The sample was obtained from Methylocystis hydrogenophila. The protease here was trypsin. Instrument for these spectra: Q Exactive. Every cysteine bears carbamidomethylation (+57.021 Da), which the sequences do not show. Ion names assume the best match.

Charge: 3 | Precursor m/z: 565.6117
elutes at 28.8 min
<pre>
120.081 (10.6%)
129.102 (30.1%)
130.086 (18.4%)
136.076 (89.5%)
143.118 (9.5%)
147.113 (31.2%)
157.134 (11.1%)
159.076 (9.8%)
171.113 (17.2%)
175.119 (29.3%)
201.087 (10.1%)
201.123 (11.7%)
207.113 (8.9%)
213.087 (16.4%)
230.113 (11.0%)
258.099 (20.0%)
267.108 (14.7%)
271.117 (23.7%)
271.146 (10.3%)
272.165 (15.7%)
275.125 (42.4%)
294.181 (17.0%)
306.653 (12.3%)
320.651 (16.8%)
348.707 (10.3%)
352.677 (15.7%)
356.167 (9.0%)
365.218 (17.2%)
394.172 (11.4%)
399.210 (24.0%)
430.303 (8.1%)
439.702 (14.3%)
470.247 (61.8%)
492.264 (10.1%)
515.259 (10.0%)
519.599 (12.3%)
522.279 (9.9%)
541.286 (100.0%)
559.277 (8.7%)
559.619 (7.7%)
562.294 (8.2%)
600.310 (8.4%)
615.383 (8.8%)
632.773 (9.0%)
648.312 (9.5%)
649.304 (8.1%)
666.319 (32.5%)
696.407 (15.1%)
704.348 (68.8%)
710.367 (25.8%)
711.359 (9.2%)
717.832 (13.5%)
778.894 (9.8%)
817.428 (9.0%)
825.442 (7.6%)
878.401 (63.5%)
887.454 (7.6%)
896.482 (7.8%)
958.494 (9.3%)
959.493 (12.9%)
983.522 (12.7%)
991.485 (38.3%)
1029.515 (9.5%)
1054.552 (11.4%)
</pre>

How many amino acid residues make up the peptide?
Number of residues: 15.

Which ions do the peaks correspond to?
y1 +R = 175.119 | y3 +SH = 399.210 | y4 +A = 470.247 | y5 +A = 541.286 | y5^2+ = 271.146 | y6 +Y = 704.348 | y6^2+ = 352.677 | y7 +I = 817.428 | y9 +PD = 1029.515 | y9^2+ = 515.259 | b6 = 666.319 | b8 +PD = 878.401 | b8^2+ = 439.702 | b9 +I = 991.485 | b6-18 = 648.312 | a2 = 157.134 | int AS = 159.076 | int PD = 213.087 | int AAS = 230.113 | immonium Y = 136.076

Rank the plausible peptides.
  LAQHSEPDIYAASHR | 0.99

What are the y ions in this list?
y1, y3, y4, y5, y6, y7 and y9.

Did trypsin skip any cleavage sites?
None were missed.

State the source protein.
Phosphoenolpyruvate carboxykinase (ATP) (pckA, A0A3G8M7U6, Methylocystis rosea), residues 279 to 293.

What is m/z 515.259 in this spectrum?
m/z 515.259 represents y9^2+, namely the last 9 residues (PDIYAASHR), charge 2+.